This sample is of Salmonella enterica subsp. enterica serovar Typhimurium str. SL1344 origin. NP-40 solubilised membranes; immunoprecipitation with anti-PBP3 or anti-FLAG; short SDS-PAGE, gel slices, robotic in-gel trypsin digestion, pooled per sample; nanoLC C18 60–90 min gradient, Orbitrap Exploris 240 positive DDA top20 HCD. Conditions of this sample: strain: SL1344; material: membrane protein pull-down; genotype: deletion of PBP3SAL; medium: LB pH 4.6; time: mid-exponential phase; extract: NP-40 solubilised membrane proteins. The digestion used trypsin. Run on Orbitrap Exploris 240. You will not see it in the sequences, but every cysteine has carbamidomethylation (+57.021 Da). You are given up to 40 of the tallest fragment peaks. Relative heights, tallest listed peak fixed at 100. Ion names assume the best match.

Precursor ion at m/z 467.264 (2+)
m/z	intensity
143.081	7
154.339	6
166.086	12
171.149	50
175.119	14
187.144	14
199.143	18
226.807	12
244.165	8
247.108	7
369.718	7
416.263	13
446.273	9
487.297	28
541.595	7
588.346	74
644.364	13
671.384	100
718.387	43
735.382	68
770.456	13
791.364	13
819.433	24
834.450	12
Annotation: 175.119 y1 +R, 416.263 y3 +LQ, 487.297 y4 +A, 588.346 y5 +T, 735.382 y6 +M[+15.9949], 834.450 y7 +V, 199.143 b2 +VV, 671.384 y6-CH4SO, 770.456 y7-CH4SO, 171.149 a2
Best candidate: VVM[+15.9949]TALQR (very high)
PTMs: oxidation on M3; Monoisotopic mass: 932.5113 Da; Backbone bonds with an ion: 6 of 7; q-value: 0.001; Precursor neutral mass: 932.513 Da; Cleavage: one end was not made by the enzyme